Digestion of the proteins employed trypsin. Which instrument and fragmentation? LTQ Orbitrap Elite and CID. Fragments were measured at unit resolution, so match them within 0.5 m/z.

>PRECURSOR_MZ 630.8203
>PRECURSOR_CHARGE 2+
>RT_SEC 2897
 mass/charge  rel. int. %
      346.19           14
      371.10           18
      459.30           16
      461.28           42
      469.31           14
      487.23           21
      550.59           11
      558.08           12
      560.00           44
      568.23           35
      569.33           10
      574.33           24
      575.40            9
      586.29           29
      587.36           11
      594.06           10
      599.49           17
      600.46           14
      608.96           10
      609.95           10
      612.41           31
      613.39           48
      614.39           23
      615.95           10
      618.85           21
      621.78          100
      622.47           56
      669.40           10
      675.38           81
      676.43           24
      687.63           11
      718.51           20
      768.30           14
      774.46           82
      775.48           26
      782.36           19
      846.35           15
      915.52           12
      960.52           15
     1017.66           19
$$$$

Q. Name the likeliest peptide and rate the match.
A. AATGWVTIDGNR (prob. 0.99)

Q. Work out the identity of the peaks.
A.
* 346.19 = y3
* 459.30 = a5
* 461.28 = y4
* 469.31 = b5-H2O
* 487.23 = b5
* 560.00 = y10 2+
* 568.23 = b6-H2O
* 569.33 = b6-H2O iso1
* 574.33 = y5
* 575.40 = y5 iso1
* 586.29 = b6
* 587.36 = b6 iso1
* 621.78 = prec-H2O 2+
* 669.40 = b7-H2O
* 675.38 = y6
* 676.43 = y6 iso1
* 774.46 = y7
* 775.48 = y7 iso1
* 782.36 = b8-H2O
* 915.52 = b9
* 960.52 = y8
* 1017.66 = y9

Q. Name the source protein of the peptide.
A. Toxin A (tcdA, P16154), residues 2571 to 2582; the same sequence is also encoded elsewhere (other genes: 4).